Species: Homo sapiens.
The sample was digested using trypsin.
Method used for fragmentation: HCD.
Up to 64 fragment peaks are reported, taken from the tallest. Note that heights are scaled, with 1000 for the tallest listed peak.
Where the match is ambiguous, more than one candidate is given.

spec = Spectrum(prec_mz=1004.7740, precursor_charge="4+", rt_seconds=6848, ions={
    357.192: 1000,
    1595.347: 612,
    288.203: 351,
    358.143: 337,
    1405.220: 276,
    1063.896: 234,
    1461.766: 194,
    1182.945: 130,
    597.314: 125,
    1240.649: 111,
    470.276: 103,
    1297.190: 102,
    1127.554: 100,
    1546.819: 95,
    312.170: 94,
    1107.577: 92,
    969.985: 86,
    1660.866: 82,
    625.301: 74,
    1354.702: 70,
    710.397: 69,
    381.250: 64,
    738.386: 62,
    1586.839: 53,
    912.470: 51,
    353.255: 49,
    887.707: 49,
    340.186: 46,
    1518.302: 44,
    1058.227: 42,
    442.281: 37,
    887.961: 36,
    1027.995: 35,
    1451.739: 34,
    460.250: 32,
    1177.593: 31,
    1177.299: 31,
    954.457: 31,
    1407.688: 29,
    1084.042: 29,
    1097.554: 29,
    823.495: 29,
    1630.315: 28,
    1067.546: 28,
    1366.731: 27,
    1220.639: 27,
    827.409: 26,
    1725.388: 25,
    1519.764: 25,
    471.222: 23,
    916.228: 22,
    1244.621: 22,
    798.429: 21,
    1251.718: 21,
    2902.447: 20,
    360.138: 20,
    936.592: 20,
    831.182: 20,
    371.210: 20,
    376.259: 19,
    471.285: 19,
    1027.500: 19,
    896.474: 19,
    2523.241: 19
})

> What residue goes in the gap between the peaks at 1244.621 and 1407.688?
The two peaks differ by 163.067; this matches tyrosine (Y), residue mass 163.063.

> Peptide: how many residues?
34 residues.

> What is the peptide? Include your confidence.
GWLLPEMPGLITDILLSLDDRFLYFSNWLHGDLR (confidence 0.99)

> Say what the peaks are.
y2 at 288.203; internal LPE at 340.186; b3 at 357.192; internal PEM at 358.143; internal PGLI at 381.250; a4 at 442.281; y4 at 460.250; b4 at 470.276; y5 at 597.314; internal PEMPGL at 625.301; y6 at 710.397; b7 at 827.409; y7 at 896.474; y14++ at 912.470; y15++ at 969.985; y16++ at 1027.500; y16++ M+1 at 1027.995; y27+++ at 1063.896; y17++ at 1084.042; y9 at 1097.554; y28+++ at 1107.577; y18++ at 1127.554; y30+++ at 1182.945; y31+++ at 1220.639; y20++ at 1240.649; y10 at 1244.621; y21++ at 1297.190; y22++ at 1354.702; y23++ at 1405.220; y11 at 1407.688; y24++ at 1461.766; y25++ at 1518.302; y26++ at 1546.819; y27-NH3++ at 1586.839; y27++ at 1595.347; y28++ at 1660.866; y29++ at 1725.388

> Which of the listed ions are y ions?
y2, y4, y5, y6, y7, y9, y10, y11, y14, y15, y16, y17, y18, y20, y21, y22, y23, y24, y25, y26, y27, y28, y29, y30 and y31.

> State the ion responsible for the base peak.
m/z 357.192 is identified as b3, representing the first 3 residues (GWL), charge 1+.

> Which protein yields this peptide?
Methanethiol oxidase (SELENBP1, Q13228), residues 300 to 333.

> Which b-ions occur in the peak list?
b3, b4 and b7.